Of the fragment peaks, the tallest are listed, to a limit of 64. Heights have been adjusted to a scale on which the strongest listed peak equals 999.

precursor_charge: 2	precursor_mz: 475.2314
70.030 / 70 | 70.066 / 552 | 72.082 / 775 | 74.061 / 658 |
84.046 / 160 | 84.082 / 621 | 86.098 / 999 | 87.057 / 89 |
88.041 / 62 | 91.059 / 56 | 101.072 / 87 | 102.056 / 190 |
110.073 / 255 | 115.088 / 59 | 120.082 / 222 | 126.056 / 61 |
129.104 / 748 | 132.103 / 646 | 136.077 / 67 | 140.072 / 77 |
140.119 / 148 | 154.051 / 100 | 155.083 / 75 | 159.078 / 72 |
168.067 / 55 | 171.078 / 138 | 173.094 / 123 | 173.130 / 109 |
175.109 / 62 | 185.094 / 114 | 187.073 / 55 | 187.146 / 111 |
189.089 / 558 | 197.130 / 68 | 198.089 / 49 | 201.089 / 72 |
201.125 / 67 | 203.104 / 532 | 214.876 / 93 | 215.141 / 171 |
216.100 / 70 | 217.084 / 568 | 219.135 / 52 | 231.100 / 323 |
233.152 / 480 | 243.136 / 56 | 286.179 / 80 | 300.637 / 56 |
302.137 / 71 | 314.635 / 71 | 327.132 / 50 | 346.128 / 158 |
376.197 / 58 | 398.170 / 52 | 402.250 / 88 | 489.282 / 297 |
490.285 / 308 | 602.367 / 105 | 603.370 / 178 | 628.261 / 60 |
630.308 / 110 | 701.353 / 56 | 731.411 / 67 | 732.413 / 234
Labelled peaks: [(132.103, "y1+"), (233.152, "y2+"), (231.100, "b2+"), (302.137, "b3+"), (215.141, "y2-H2O+"), (286.179, "y3-H2O+"), (630.308, "y6-H2O+"), (701.353, "y7-H2O+"), (628.261, "b6-H2O+"), (74.061, "a1+"), (203.104, "a2+"), (84.046, "imm E-H2O"), (86.098, "imm L/I"), (87.057, "imm N"), (102.056, "imm E")]
Potential peptides: {"TEAENTATL": "very strong, 99%"}
PTMs: none; Calculated monoisotopic mass: 948.4400 Da; Matched intensity: 36%; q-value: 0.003; From protein: Phosphoenolpyruvate carboxykinase [GTP], mitochondrial (PCK2, Q16822); Position in protein: 66-74; Protein's organism: Homo sapiens; Stretches of unproven order: T1-E2, E4-A7

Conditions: Sample species: Homo sapiens. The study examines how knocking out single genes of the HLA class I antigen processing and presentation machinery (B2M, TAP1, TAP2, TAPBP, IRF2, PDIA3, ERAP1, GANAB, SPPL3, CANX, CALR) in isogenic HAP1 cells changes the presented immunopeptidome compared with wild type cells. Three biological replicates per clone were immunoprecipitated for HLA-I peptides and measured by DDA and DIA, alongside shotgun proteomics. Sample conditions: strain: HAP1; material: cultured cells; extract: HLA class I immunopeptides (W6/32 immunoprecipitation). The peptides were analyzed without enzymatic digestion. Spectra were acquired by HCD fragmentation; the instrument was Q Exactive HF.